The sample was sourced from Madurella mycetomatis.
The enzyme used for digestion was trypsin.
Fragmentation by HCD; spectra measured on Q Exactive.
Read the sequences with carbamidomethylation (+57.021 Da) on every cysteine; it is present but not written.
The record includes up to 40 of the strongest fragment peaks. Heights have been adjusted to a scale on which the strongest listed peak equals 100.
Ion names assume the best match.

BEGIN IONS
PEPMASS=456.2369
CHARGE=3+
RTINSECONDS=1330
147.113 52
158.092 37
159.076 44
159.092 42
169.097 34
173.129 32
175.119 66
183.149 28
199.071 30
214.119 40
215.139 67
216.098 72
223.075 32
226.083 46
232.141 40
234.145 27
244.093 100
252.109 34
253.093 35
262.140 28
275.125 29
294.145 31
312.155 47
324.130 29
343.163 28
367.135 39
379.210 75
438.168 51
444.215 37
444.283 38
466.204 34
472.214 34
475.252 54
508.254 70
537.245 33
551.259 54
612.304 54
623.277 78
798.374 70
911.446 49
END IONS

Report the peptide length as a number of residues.
It has 12 residues.

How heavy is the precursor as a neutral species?
1365.689 Da; that is (m/z − 1.00728) times 3.

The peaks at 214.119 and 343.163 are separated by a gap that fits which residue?
Subtraction gives 129.044, which matches the residue mass of glutamate (E) (129.043).

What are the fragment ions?
147.113: y1
262.140: y2
475.252: y4
612.304: y5
798.374: y7
214.119: b2
343.163: b3
324.130: int(ADH)
367.135: int(DHN)
466.204: int(DHNV)

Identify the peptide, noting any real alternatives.
VNEILADHNVDK (confidence 0.99)